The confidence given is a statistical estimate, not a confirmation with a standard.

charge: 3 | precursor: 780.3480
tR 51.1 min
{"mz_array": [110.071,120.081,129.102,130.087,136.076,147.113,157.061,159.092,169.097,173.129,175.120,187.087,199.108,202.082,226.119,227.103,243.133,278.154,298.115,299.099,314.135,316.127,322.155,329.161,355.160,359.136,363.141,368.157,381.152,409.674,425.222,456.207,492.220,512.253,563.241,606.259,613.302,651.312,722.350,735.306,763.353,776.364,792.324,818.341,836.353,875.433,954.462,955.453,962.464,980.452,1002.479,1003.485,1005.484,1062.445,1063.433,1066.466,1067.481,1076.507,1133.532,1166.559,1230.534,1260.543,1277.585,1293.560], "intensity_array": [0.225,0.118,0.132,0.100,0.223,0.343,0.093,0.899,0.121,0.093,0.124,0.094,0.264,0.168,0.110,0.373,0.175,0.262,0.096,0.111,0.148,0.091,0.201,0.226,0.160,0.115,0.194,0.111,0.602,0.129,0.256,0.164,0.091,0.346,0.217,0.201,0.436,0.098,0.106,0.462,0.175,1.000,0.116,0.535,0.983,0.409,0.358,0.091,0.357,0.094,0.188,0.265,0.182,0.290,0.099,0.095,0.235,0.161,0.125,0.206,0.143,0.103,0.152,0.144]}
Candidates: {"NEHPQETPESNNSVYTSFMK": 0.99}
Modifications: none | Formula: C99H147N27O37S | Precursor error: +2.1 ppm | Intensity explained: 65% | From protein: 5'-AMP-activated protein kinase subunit gamma-1 (PRKAG1, P54619) | Measured neutral mass: 2338.022 Da
Assignments:
776.364 y6
836.353 b7
381.152 b3
818.341 b7-H2O
735.306 b6
613.302 y5
875.433 y7
227.103 int PE
962.464 y8
512.253 y4
147.113 y1
1062.445 b9
199.108 int TP
278.154 y2
425.222 y3
110.071 immonium H
136.076 immonium Y
606.259 b5
363.141 b3-H2O
202.082 int SN
456.207 int PQET
1076.507 y9
355.160 int PQE
1277.585 y11
314.135 int PES
129.102 y1-H2O
409.674 b7-H2O++
120.081 immonium F
368.157 b6++
226.119 int PQ
130.087 y1-NH3
298.115 int SNN-H2O
492.220 int EHPQ
316.127 int SNN

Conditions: The sample was taken from Homo sapiens. Recorded for this sample: clinical group: histologically normal; time: adult; material: retina; extract: basic reversed-phase peptide fractionation; method: basic reversed-phase fractionation, LTQ Orbitrap Elite; fraction: 07. The spectra were recorded with HCD fragmentation.